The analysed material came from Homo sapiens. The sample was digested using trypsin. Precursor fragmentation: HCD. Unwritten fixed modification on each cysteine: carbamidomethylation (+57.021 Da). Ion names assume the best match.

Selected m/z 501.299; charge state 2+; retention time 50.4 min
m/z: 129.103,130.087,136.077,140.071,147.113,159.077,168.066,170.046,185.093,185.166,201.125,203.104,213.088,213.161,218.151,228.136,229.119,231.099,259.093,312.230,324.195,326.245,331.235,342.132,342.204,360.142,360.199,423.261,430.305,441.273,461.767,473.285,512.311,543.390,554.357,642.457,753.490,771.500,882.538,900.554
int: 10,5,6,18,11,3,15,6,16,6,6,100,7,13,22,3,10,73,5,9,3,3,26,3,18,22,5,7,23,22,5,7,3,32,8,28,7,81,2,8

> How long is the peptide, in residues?
Peptide length = 9 residues.

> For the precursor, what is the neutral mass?
The value is 1000.583 Da, the product of (m/z − 1.00728) and 2.

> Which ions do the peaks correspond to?
y_1 = 147.113, y_2 = 218.151, y_3 = 331.235, y_4 = 430.305, y_5 = 543.390, y_6 = 642.457, y_7 = 771.500, b_2 = 231.099, b_3 = 360.142, y_1-H2O = 129.103, y_1-NH3 = 130.087, y_2-NH3 = 201.125, y_7-H2O = 753.490, y_8-H2O = 882.538, b_2-H2O = 213.088, b_3-H2O = 342.132, a_2 = 203.104, int VI-CO = 185.166, int VI = 213.161, int EV = 229.119, int EE = 259.093, int VIV = 312.230, int EVI-H2O = 324.195, int IVI = 326.245, int EVI = 342.204, int EVIV = 441.273

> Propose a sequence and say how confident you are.
* TEEVIVIAK (0.99)

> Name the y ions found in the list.
y1, y2, y3, y4, y5, y6 and y7.

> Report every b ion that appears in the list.
b2 and b3.

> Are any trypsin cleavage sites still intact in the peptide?
The peptide contains none.

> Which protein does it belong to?
Cytoplasmic protein NCK2 (NCK2, O43639), residues 2 to 10.